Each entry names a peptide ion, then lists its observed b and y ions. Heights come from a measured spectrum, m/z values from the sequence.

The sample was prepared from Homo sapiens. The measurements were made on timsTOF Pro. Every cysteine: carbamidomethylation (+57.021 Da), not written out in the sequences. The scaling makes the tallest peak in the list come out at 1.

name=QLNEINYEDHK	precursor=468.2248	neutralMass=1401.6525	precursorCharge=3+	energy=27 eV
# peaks
284.172 <0.40> <y2>, 399.199 <0.44> <y3>, 485.235 <0.58> <b4>, 528.241 <0.22> <y4>, 691.305 <0.50> <y5>, 805.348 <1.00> <y6>, 875.426 <0.47> <b7>, 918.432 <0.44> <y7>, 1161.517 <0.23> <y9>
END

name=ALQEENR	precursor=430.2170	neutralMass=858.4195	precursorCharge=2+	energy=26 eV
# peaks
289.162 <0.78> <y2>, 418.204 <0.80> <y3>, 547.247 <1.00> <y4>, 675.306 <0.79> <y5>, 788.390 <0.34> <y6>
END

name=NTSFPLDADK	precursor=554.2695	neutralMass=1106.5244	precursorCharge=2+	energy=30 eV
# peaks
216.098 <0.43> <b2>, 333.177 <0.43> <y3>, 448.204 <0.52> <y4>, 561.288 <0.65> <y5>, 658.341 <0.68> <y6>, 660.335 <0.26> <b6>, 805.409 <1.00> <y7>, 892.441 <0.22> <y8>, 993.489 <0.15> <y9>
END

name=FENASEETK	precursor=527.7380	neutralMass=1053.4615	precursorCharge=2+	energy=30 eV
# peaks
277.118 <0.08> <b2>, 377.203 <0.74> <y3>, 391.161 <0.57> <b3>, 462.198 <1.00> <b4>, 506.246 <0.96> <y4>, 593.278 <0.53> <y5>, 664.315 <0.51> <y6>, 778.358 <0.36> <y7>, 907.400 <0.43> <y8>
END

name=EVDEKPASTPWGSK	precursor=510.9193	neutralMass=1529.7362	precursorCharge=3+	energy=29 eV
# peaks
291.166 <0.62> <y3>, 465.738 <0.81> <y9^2+>, 477.246 <1.00> <y4>, 574.298 <0.69> <y5>, 651.820 <0.77> <y12^2+>, 675.346 <0.50> <y6>, 762.378 <0.88> <y7>, 833.415 <0.48> <y8>, 930.468 <0.49> <y9>
END

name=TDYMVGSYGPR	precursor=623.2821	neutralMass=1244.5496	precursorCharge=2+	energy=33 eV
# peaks
217.082 <0.05> <b2>, 272.172 <0.05> <y2>, 329.193 <0.04> <y3>, 380.145 <0.32> <b3>, 492.257 <0.05> <y4>, 511.186 <0.06> <b4>, 579.289 <0.09> <y5>, 610.254 <0.03> <b5>, 636.310 <1.00> <y6>, 667.276 <0.05> <b6>
735.378 <0.82> <y7>, 754.308 <0.02> <b7>, 866.419 <0.49> <y8>, 1029.482 <0.12> <y9>, 1144.509 <0.04> <y10>
END

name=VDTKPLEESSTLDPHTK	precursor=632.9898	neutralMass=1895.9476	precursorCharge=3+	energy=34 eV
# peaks
215.103 <0.98> <b2>, 482.272 <0.54> <y4>, 597.299 <1.00> <y5>, 898.463 <0.58> <y8>, 899.447 <0.84> <y16^2+>, 985.495 <0.36> <y9>, 999.499 <0.30> <b9>, 1086.531 <0.55> <b10>, 1114.537 <0.57> <y10>
END

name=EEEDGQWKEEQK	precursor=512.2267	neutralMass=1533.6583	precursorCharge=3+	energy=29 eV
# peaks
275.171 <0.68> <y2>, 404.214 <0.58> <y3>, 424.219 <0.56> <y6^2+>, 516.759 <0.56> <y8^2+>, 533.257 <0.70> <y4>, 574.273 <0.62> <y9^2+>, 638.794 <0.32> <y10^2+>, 661.352 <1.00> <y5>, 688.242 <0.23> <b6>, 847.431 <0.43> <y6>
1002.416 <0.24> <b8>, 1147.538 <0.24> <y9>
END